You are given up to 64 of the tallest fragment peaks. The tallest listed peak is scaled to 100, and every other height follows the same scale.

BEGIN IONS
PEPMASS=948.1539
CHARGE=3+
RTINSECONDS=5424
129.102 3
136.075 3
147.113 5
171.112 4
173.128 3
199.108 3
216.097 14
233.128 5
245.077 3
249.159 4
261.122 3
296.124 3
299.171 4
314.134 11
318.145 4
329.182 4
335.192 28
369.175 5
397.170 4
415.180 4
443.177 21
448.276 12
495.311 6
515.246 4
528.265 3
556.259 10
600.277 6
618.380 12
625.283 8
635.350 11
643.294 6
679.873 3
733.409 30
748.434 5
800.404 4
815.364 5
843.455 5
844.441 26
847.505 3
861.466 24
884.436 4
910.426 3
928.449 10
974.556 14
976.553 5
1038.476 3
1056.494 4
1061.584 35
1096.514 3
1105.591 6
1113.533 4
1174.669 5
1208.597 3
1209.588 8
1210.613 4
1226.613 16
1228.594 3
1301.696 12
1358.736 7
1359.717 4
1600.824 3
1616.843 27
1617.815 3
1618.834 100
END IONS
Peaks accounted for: 147.11 is y1 +K; 335.19 is y3 +ST; 448.28 is y4 +I; 618.38 is y6 +GI; 733.41 is y7 +N[Deamidated]; 861.47 is y8 +Q; 974.56 is y9 +I; 1061.58 is y10 +S; 1174.67 is y11 +L; 1616.84 is y15; 216.10 is b2 +SQ; 329.18 is b3 +I; 515.25 is b5 +GE; 815.36 is b7 +WN; 928.45 is b8 +I; 1113.53 is b10 +QG; 1226.61 is b11 +L; 129.10 is y1-H2O; 843.46 is y8-H2O; 844.44 is y8-NH3; 800.40 is y15-NH3++; 369.18 is b4-NH3; 1096.51 is b10-NH3; 1208.60 is b11-H2O; 1209.59 is b11-NH3; 171.11 is internal-IG; 199.11 is internal-PT; 245.08 is internal-DE; 296.12 is internal-PTD-H2O; 299.17 is internal-QIG; 314.13 is internal-PTD; 443.18 is internal-PTDE; 556.26 is internal-PTDEL; 643.29 is internal-PTDELS
Putative peptide: SQIGEWNIQGLPTDELSIQN[Deamidated]GIISTK - 0.99
Molecular formula: C124H200N32O44
Monoisotopic mass: 2841.4396 Da
Bond coverage: 16 of 25
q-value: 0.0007

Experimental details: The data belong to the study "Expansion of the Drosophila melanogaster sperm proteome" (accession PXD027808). Organism of origin: Drosophila melanogaster. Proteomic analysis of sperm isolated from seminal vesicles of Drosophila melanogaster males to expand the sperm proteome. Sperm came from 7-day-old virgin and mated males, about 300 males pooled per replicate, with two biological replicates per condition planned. Digestion enzyme: trypsin. These spectra were measured on Q Exactive.